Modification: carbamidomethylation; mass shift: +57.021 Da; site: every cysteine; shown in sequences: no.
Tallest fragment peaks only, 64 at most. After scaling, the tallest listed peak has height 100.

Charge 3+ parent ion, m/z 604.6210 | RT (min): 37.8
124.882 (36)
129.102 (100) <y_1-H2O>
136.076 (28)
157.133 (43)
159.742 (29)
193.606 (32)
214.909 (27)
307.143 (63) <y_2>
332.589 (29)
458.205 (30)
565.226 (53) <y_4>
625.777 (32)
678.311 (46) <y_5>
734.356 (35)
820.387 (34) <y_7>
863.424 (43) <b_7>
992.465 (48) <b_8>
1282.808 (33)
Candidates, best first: {"LTRFESEEAALEECK": "good, 90%"}
Monoisotopic mass: 1810.8407 Da | Intensity explained: 52% | Bond coverage: 5 of 14 | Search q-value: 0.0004 | From protein: Obg-like ATPase 1 (ASPBRDRAFT_122179, A0A1L9UQP3) | Protein positions: 272-286 | Taxon: Aspergillus brasiliensis | Stretches of unproven order: L1-E7, C14-K15

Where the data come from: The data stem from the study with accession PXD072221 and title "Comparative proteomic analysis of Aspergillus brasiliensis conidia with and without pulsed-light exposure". Taxonomy: Aspergillus brasiliensis CBS 101740. Digested with trypsin. Data acquired on Q Exactive HF.